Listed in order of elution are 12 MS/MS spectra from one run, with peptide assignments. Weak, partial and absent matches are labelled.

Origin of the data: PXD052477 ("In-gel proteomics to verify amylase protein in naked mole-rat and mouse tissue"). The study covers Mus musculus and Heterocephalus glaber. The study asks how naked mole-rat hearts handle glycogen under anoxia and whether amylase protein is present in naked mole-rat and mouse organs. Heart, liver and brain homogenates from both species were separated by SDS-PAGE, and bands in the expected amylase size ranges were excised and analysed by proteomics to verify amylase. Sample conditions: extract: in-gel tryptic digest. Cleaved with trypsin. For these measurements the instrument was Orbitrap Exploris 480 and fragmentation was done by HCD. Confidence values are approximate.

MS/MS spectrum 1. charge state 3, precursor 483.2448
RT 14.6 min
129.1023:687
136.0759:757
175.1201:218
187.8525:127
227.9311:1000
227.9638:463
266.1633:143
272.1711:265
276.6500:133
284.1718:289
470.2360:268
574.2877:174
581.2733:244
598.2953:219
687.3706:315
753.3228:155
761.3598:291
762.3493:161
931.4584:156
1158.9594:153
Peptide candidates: {"SKATEGLYQAN[+0.9840]HK": "strong"}
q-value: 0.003 | From protein: Metabotropic glycine receptor (Gpr158, Q8C419) | Organism: Mus musculus | Order not fixed by the main ion series: S1-A3, T4-E5, A10-N11, H12-K13
Fragment annotation:
129.1023:687 = y1-H2O
136.0759:757 = imm(Y)
175.1201:218 = none
187.8525:127 = none
227.9311:1000 = none
227.9638:463 = none
266.1633:143 = y2-H2O
272.1711:265 = none
276.6500:133 = none
284.1718:289 = y2
470.2360:268 = y4
574.2877:174 = b6
581.2733:244 = y10++
598.2953:219 = y5
687.3706:315 = b7
753.3228:155 = none
761.3598:291 = y6
762.3493:161 = none
931.4584:156 = y8
1158.9594:153 = none

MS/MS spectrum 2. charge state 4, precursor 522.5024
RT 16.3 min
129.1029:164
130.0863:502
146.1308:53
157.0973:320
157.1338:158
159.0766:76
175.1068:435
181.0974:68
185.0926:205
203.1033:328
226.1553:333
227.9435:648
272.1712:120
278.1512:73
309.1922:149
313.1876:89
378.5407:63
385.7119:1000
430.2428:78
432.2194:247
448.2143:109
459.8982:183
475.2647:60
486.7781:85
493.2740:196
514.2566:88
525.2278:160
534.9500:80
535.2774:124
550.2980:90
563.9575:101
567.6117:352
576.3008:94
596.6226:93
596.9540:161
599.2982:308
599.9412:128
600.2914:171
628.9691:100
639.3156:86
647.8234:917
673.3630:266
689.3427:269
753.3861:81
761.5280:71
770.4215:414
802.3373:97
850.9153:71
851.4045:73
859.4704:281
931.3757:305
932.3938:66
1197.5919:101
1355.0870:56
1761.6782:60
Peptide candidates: {"TTPSPKT[+79.9663]PPGSGEPPKSGER": "strong"}
From protein: Microtubule-associated protein tau (Mapt, P10637) | Organism: Mus musculus | Order not fixed by the main ion series: P5-T7, P9-E13, G18-R20
Fragment annotation:
129.1029:164 = none
130.0863:502 = none
146.1308:53 = none
157.0973:320 = none
157.1338:158 = none
159.0766:76 = none
175.1068:435 = a2
181.0974:68 = y3++
185.0926:205 = b2-H2O
203.1033:328 = b2
226.1553:333 = internal PK
227.9435:648 = none
272.1712:120 = none
278.1512:73 = none
309.1922:149 = none
313.1876:89 = internal SPK
378.5407:63 = none
385.7119:1000 = y7++
430.2428:78 = none
432.2194:247 = y13+++
448.2143:109 = y4
459.8982:183 = none
475.2647:60 = none
486.7781:85 = none
493.2740:196 = none
514.2566:88 = none
525.2278:160 = none
534.9500:80 = none
535.2774:124 = none
550.2980:90 = none
563.9575:101 = none
567.6117:352 = y16+++
576.3008:94 = y5
596.6226:93 = y17+++
596.9540:161 = y17+++ isotope
599.2982:308 = y12++
599.9412:128 = none
600.2914:171 = none
628.9691:100 = y18+++
639.3156:86 = y13-NH3++
647.8234:917 = y13++
673.3630:266 = y6
689.3427:269 = y14-H3PO4++
753.3861:81 = y7-NH3
761.5280:71 = none
770.4215:414 = y7
802.3373:97 = none
850.9153:71 = y16++
851.4045:73 = none
859.4704:281 = none
931.3757:305 = none
932.3938:66 = none
1197.5919:101 = y12
1355.0870:56 = none
1761.6782:60 = none

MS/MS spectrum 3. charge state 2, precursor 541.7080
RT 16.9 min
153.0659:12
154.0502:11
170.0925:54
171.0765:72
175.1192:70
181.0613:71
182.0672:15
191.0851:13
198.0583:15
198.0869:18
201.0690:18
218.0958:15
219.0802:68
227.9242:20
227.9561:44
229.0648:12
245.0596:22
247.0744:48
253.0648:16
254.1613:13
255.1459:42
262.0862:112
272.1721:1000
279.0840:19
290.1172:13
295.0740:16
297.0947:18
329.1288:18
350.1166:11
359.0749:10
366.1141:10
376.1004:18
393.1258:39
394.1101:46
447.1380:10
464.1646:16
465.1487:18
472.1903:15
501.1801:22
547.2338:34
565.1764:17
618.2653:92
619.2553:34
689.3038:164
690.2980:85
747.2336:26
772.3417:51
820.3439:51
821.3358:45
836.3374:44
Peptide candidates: {"N[+0.9840]MM[+15.9949]AAC[+57.0215]DPR": "strong"}
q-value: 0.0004 | Order not fixed by the main ion series: N1-M2, C6-D7
Fragment annotation:
153.0659:12 = none
154.0502:11 = none
170.0925:54 = none
171.0765:72 = none
175.1192:70 = y1
181.0613:71 = none
182.0672:15 = none
191.0851:13 = none
198.0583:15 = none
198.0869:18 = none
201.0690:18 = none
218.0958:15 = none
219.0802:68 = a2
227.9242:20 = none
227.9561:44 = none
229.0648:12 = b2-H2O
245.0596:22 = none
247.0744:48 = b2
253.0648:16 = none
254.1613:13 = y2-H2O
255.1459:42 = y2-NH3
262.0862:112 = none
272.1721:1000 = y2
279.0840:19 = internal MM[+15.9949]
290.1172:13 = internal M[+15.9949]AA
295.0740:16 = none
297.0947:18 = none
329.1288:18 = none
350.1166:11 = none
359.0749:10 = none
366.1141:10 = a3
376.1004:18 = b3-H2O
393.1258:39 = none
394.1101:46 = b3
447.1380:10 = b4-H2O
464.1646:16 = none
465.1487:18 = b4
472.1903:15 = none
501.1801:22 = none
547.2338:34 = y4
565.1764:17 = none
618.2653:92 = y5
619.2553:34 = none
689.3038:164 = y6
690.2980:85 = none
747.2336:26 = none
772.3417:51 = y7-CH4SO
820.3439:51 = none
821.3358:45 = none
836.3374:44 = y7

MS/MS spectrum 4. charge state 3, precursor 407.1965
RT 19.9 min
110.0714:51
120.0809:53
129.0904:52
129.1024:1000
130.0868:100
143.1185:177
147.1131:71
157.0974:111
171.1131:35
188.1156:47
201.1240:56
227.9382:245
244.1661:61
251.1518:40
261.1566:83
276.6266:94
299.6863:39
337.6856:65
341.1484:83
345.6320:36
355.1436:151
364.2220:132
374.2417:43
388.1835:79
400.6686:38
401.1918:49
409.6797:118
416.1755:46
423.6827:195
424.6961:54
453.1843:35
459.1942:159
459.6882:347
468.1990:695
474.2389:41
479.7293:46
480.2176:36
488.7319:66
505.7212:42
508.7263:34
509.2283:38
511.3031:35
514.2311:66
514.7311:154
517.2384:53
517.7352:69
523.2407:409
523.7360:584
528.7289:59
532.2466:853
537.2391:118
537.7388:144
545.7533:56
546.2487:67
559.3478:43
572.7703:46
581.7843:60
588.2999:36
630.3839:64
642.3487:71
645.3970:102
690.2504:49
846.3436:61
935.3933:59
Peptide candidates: {"GVSQAVEHINK + a calcium ion in place of two protons (+37.947 Da) (site open)": "strong"}
Fragment annotation:
110.0714:51 = imm(H)
120.0809:53 = none
129.0904:52 = none
129.1024:1000 = a2
130.0868:100 = y1-NH3
143.1185:177 = internal AV-CO
147.1131:71 = y1
157.0974:111 = b2
171.1131:35 = internal AV
188.1156:47 = none
201.1240:56 = none
227.9382:245 = none
244.1661:61 = none
251.1518:40 = internal HI
261.1566:83 = y2
276.6266:94 = none
299.6863:39 = none
337.6856:65 = none
341.1484:83 = none
345.6320:36 = none
355.1436:151 = none
364.2220:132 = none
374.2417:43 = y3
388.1835:79 = none
400.6686:38 = none
401.1918:49 = parent-H2O+++
409.6797:118 = none
416.1755:46 = none
423.6827:195 = none
424.6961:54 = none
453.1843:35 = none
459.1942:159 = none
459.6882:347 = none
468.1990:695 = none
474.2389:41 = none
479.7293:46 = y8-H2O++
480.2176:36 = b9++
488.7319:66 = y8++
505.7212:42 = none
508.7263:34 = none
509.2283:38 = none
511.3031:35 = y4
514.2311:66 = none
514.7311:154 = none
517.2384:53 = none
517.7352:69 = none
523.2407:409 = y9-H2O++
523.7360:584 = y9-NH3++
528.7289:59 = b10-NH3++
532.2466:853 = y9++
537.2391:118 = b10++
537.7388:144 = b10++ isotope
545.7533:56 = none
546.2487:67 = none
559.3478:43 = none
572.7703:46 = y10-H2O++
581.7843:60 = y10++
588.2999:36 = none
630.3839:64 = none
642.3487:71 = none
645.3970:102 = none
690.2504:49 = none
846.3436:61 = b8
935.3933:59 = none

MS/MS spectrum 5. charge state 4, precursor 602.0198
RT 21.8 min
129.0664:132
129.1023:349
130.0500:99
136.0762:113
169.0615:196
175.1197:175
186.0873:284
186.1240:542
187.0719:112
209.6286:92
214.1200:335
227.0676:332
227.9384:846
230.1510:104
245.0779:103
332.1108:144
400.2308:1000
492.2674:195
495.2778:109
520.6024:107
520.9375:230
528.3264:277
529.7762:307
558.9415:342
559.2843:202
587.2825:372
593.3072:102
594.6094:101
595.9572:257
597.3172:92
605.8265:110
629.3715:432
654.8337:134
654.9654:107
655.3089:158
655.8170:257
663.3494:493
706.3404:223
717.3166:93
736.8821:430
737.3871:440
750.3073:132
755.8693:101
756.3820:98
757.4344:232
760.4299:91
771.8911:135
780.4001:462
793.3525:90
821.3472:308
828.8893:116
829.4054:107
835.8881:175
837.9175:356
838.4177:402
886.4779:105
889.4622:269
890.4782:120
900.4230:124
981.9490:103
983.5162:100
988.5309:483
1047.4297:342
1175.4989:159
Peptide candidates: {"GQAGEYEC[+57.0215]VTHN[+0.9840]GVNSAPDSRR": "strong"}
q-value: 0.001 | Order not fixed by the main ion series: G1-Q2, A3-E5, G13-D19, S20-R21
Fragment annotation:
129.0664:132 = none
129.1023:349 = none
130.0500:99 = none
136.0762:113 = imm(Y)
169.0615:196 = b2-NH3
175.1197:175 = y1
186.0873:284 = b2
186.1240:542 = none
187.0719:112 = none
209.6286:92 = y3++
214.1200:335 = none
227.0676:332 = none
227.9384:846 = none
230.1510:104 = none
245.0779:103 = none
332.1108:144 = none
400.2308:1000 = none
492.2674:195 = none
495.2778:109 = none
520.6024:107 = none
520.9375:230 = none
528.3264:277 = none
529.7762:307 = y10++
558.9415:342 = none
559.2843:202 = none
587.2825:372 = y11++
593.3072:102 = none
594.6094:101 = none
595.9572:257 = none
597.3172:92 = none
605.8265:110 = none
629.3715:432 = none
654.8337:134 = none
654.9654:107 = y17+++
655.3089:158 = none
655.8170:257 = y12++
663.3494:493 = none
706.3404:223 = y13++
717.3166:93 = none
736.8821:430 = none
737.3871:440 = none
750.3073:132 = none
755.8693:101 = y14++
756.3820:98 = none
757.4344:232 = none
760.4299:91 = none
771.8911:135 = none
780.4001:462 = none
793.3525:90 = none
821.3472:308 = none
828.8893:116 = none
829.4054:107 = none
835.8881:175 = y15++
837.9175:356 = none
838.4177:402 = none
886.4779:105 = none
889.4622:269 = none
890.4782:120 = none
900.4230:124 = y16++
981.9490:103 = y17++
983.5162:100 = y9-H2O
988.5309:483 = none
1047.4297:342 = none
1175.4989:159 = none

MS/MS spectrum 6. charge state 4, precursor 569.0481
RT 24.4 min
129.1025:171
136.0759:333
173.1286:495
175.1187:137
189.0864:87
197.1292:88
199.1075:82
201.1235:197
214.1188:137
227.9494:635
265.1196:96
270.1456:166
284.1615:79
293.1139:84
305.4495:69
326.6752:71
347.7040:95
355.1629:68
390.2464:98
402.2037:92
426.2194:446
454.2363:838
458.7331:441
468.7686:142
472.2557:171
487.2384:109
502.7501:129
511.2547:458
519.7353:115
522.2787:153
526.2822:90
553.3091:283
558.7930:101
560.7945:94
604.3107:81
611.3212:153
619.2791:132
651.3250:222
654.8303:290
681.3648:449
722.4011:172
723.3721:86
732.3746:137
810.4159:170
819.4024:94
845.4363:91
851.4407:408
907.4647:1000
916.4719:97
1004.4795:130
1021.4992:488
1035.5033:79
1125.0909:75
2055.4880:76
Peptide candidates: {"TVKHGAGAEISTVNPEQYSKR isolated at M+1": "very strong"}
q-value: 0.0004 | Order not fixed by the main ion series: T1-V2, K3-A8, S19-K20
Fragment annotation:
129.1025:171 = none
136.0759:333 = imm(Y)
173.1286:495 = a2
175.1187:137 = y1
189.0864:87 = internal ST
197.1292:88 = none
199.1075:82 = none
201.1235:197 = b2
214.1188:137 = internal VN
227.9494:635 = none
265.1196:96 = none
270.1456:166 = none
284.1615:79 = none
293.1139:84 = none
305.4495:69 = none
326.6752:71 = none
347.7040:95 = none
355.1629:68 = internal PEQ
390.2464:98 = y3
402.2037:92 = none
426.2194:446 = b9++
454.2363:838 = y7++
458.7331:441 = none
468.7686:142 = none
472.2557:171 = none
487.2384:109 = none
502.7501:129 = y8-NH3++
511.2547:458 = y8++
519.7353:115 = none
522.2787:153 = none
526.2822:90 = b11++
553.3091:283 = y4
558.7930:101 = none
560.7945:94 = y9++
604.3107:81 = none
611.3212:153 = y10++
619.2791:132 = none
651.3250:222 = none
654.8303:290 = y11++
681.3648:449 = y5
722.4011:172 = b8
723.3721:86 = b15-NH3++
732.3746:137 = none
810.4159:170 = y6
819.4024:94 = none
845.4363:91 = none
851.4407:408 = b9
907.4647:1000 = y7
916.4719:97 = none
1004.4795:130 = y8-NH3
1021.4992:488 = y8
1035.5033:79 = none
1125.0909:75 = none
2055.4880:76 = none

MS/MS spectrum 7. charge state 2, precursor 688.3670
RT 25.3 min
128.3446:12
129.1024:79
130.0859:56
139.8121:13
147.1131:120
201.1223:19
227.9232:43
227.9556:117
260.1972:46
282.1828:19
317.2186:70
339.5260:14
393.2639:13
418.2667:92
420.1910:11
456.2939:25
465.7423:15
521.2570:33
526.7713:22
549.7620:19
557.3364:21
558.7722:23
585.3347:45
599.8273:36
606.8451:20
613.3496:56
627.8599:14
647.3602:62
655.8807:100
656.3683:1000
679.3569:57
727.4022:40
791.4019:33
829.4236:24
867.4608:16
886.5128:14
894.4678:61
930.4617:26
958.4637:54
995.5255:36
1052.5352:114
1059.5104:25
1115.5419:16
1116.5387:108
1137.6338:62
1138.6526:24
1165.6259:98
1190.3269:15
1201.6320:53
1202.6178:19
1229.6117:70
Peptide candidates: {"ISVREPM[+15.9949]Q[+0.9840]TGIK": "strong"}
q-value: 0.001 | Order not fixed by the main ion series: I1-S2, V3-R4, P6-M7
Fragment annotation:
128.3446:12 = none
129.1024:79 = y1-H2O
130.0859:56 = y1-NH3
139.8121:13 = none
147.1131:120 = y1
201.1223:19 = b2
227.9232:43 = none
227.9556:117 = none
260.1972:46 = y2
282.1828:19 = b3-H2O
317.2186:70 = y3
339.5260:14 = none
393.2639:13 = none
418.2667:92 = y4
420.1910:11 = none
456.2939:25 = b4
465.7423:15 = none
521.2570:33 = b9-H2O++
526.7713:22 = none
549.7620:19 = b10-H2O++
557.3364:21 = none
558.7722:23 = b10++
585.3347:45 = b5
599.8273:36 = none
606.8451:20 = none
613.3496:56 = none
627.8599:14 = none
647.3602:62 = none
655.8807:100 = none
656.3683:1000 = parent-CH4SO++
679.3569:57 = parent-H2O++
727.4022:40 = y7-CH4SO
791.4019:33 = y7
829.4236:24 = b7
867.4608:16 = none
886.5128:14 = none
894.4678:61 = b8-CH4SO
930.4617:26 = none
958.4637:54 = b8
995.5255:36 = none
1052.5352:114 = b10-CH4SO
1059.5104:25 = b9
1115.5419:16 = none
1116.5387:108 = b10
1137.6338:62 = none
1138.6526:24 = none
1165.6259:98 = b11-CH4SO
1190.3269:15 = none
1201.6320:53 = a11
1202.6178:19 = none
1229.6117:70 = b11

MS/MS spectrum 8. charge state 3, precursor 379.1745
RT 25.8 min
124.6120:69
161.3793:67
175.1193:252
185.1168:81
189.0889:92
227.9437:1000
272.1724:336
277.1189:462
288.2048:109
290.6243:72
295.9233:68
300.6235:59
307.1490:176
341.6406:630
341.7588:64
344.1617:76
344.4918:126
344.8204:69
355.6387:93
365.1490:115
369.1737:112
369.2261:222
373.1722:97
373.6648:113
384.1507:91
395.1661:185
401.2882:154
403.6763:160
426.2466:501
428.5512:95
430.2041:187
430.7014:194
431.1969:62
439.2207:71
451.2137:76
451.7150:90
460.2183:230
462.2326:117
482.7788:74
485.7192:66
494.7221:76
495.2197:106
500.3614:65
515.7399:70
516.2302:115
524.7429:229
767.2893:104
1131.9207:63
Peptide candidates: {"SEINVEGPPR plus a calcium ion in place of two protons (+37.947 Da), site not determined": "strong"}
From protein: Basigin (Bsg, P18572) | Organism: Mus musculus
Fragment annotation:
124.6120:69 = none
161.3793:67 = none
175.1193:252 = y1
185.1168:81 = y3++
189.0889:92 = a2
227.9437:1000 = none
272.1724:336 = y2
277.1189:462 = none
288.2048:109 = none
290.6243:72 = none
295.9233:68 = none
300.6235:59 = none
307.1490:176 = y8+++
341.6406:630 = none
341.7588:64 = none
344.1617:76 = none
344.4918:126 = none
344.8204:69 = none
355.6387:93 = none
365.1490:115 = none
369.1737:112 = none
369.2261:222 = y3
373.1722:97 = parent-H2O+++
373.6648:113 = none
384.1507:91 = none
395.1661:185 = y7-NH3++
401.2882:154 = none
403.6763:160 = y7++
426.2466:501 = y4
428.5512:95 = none
430.2041:187 = none
430.7014:194 = none
431.1969:62 = none
439.2207:71 = none
451.2137:76 = y8-H2O++
451.7150:90 = none
460.2183:230 = y8++
462.2326:117 = none
482.7788:74 = none
485.7192:66 = none
494.7221:76 = none
495.2197:106 = none
500.3614:65 = none
515.7399:70 = y9-H2O++
516.2302:115 = y9-NH3++
524.7429:229 = y9++
767.2893:104 = b7
1131.9207:63 = none

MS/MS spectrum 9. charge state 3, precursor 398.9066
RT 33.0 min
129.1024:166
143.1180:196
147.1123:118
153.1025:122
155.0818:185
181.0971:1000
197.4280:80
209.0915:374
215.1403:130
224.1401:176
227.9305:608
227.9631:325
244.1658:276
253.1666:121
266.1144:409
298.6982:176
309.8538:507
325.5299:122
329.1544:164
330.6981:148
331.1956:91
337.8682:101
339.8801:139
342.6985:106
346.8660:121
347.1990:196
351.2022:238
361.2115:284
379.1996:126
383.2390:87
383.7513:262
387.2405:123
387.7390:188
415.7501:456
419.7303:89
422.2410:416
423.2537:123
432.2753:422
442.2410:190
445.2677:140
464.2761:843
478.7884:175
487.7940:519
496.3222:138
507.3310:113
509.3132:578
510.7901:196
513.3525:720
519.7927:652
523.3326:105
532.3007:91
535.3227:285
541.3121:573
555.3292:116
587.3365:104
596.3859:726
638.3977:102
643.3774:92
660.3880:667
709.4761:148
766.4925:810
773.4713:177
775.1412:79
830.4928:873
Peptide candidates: {"LAT[-18.0106]PGLM[+15.9949]IRPK": "strong"}
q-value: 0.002 | Order not fixed by the main ion series: A2-T3, I8-R9
Fragment annotation:
129.1024:166 = y1-H2O
143.1180:196 = none
147.1123:118 = y1
153.1025:122 = none
155.0818:185 = none
181.0971:1000 = none
197.4280:80 = none
209.0915:374 = none
215.1403:130 = none
224.1401:176 = none
227.9305:608 = none
227.9631:325 = none
244.1658:276 = y2
253.1666:121 = none
266.1144:409 = none
298.6982:176 = y5-CH4SO++
309.8538:507 = y8+++
325.5299:122 = none
329.1544:164 = none
330.6981:148 = y5++
331.1956:91 = none
337.8682:101 = none
339.8801:139 = none
342.6985:106 = none
346.8660:121 = none
347.1990:196 = none
351.2022:238 = internal T[-18.0106]PGL
361.2115:284 = y10+++
379.1996:126 = none
383.2390:87 = y3-NH3
383.7513:262 = y7-CH4SO++
387.2405:123 = y6++
387.7390:188 = none
415.7501:456 = y7++
419.7303:89 = none
422.2410:416 = b5
423.2537:123 = none
432.2753:422 = y8-CH4SO++
442.2410:190 = none
445.2677:140 = none
464.2761:843 = y8++
478.7884:175 = none
487.7940:519 = none
496.3222:138 = y4-NH3
507.3310:113 = a6
509.3132:578 = y10-CH4SO++
510.7901:196 = none
513.3525:720 = y4
519.7927:652 = none
523.3326:105 = none
532.3007:91 = none
535.3227:285 = b6
541.3121:573 = y10++
555.3292:116 = none
587.3365:104 = none
596.3859:726 = y5-CH4SO
638.3977:102 = none
643.3774:92 = none
660.3880:667 = y5
709.4761:148 = y6-CH4SO
766.4925:810 = y7-CH4SO
773.4713:177 = y6
775.1412:79 = none
830.4928:873 = y7

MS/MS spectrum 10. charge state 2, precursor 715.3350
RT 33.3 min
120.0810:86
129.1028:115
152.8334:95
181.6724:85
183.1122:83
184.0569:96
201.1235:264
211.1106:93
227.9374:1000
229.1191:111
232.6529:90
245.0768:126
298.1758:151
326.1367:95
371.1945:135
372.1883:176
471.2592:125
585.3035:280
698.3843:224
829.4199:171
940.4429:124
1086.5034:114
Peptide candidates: {"EVDEQMLNVQN[-17.0265]K": "weak", "EVDEQMLNVQ[-17.0265]NK": "very weak"}
The site of the modification is ambiguous.
Fragment annotation (top candidate):
120.0810:86 = none
129.1028:115 = y1-H2O
152.8334:95 = none
181.6724:85 = none
183.1122:83 = none
184.0569:96 = none
201.1235:264 = a2
211.1106:93 = b2-H2O
227.9374:1000 = none
229.1191:111 = b2
232.6529:90 = none
245.0768:126 = internal DE
298.1758:151 = none
326.1367:95 = b3-H2O
371.1945:135 = none
372.1883:176 = y3
471.2592:125 = y4
585.3035:280 = y5
698.3843:224 = y6
829.4199:171 = y7
940.4429:124 = y8-NH3
1086.5034:114 = y9

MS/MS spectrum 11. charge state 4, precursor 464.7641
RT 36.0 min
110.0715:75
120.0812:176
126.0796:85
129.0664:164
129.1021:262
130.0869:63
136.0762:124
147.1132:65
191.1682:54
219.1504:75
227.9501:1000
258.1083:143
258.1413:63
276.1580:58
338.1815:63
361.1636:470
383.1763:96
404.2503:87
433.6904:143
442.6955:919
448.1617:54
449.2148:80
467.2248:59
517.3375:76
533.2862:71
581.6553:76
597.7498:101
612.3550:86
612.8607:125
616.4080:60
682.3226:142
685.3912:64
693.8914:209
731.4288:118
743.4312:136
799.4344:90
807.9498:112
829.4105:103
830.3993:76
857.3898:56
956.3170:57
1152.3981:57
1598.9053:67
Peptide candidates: {"IGAEVYHNLKN[+0.9840]VIKEK": "strong"}
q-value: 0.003 | Order not fixed by the main ion series: G2-A3, H7-K10
Fragment annotation:
110.0715:75 = imm(H)
120.0812:176 = none
126.0796:85 = none
129.0664:164 = none
129.1021:262 = y1-H2O
130.0869:63 = y1-NH3
136.0762:124 = imm(Y)
147.1132:65 = y1
191.1682:54 = none
219.1504:75 = none
227.9501:1000 = none
258.1083:143 = internal GAE
258.1413:63 = y2-H2O
276.1580:58 = y2
338.1815:63 = none
361.1636:470 = none
383.1763:96 = none
404.2503:87 = y3
433.6904:143 = none
442.6955:919 = none
448.1617:54 = none
449.2148:80 = none
467.2248:59 = none
517.3375:76 = y4
533.2862:71 = none
581.6553:76 = y15+++
597.7498:101 = none
612.3550:86 = y10++
612.8607:125 = y10++ isotope
616.4080:60 = y5
682.3226:142 = none
685.3912:64 = none
693.8914:209 = y11++
731.4288:118 = y6
743.4312:136 = y12++
799.4344:90 = y13-NH3++
807.9498:112 = y13++
829.4105:103 = none
830.3993:76 = none
857.3898:56 = none
956.3170:57 = none
1152.3981:57 = none
1598.9053:67 = none

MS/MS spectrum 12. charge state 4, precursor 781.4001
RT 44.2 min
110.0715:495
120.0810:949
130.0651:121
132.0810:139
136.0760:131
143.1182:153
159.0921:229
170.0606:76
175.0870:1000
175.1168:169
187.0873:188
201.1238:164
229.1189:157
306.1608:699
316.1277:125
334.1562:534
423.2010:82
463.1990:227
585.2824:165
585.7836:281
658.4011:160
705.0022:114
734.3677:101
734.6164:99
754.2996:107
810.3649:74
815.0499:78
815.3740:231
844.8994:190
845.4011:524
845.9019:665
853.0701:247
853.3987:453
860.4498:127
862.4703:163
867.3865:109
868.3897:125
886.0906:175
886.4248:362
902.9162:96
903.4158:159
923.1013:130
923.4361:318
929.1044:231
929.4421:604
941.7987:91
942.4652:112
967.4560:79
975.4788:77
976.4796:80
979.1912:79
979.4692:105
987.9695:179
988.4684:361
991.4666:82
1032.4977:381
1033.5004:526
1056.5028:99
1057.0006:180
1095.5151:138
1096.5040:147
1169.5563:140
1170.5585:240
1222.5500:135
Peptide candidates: unknown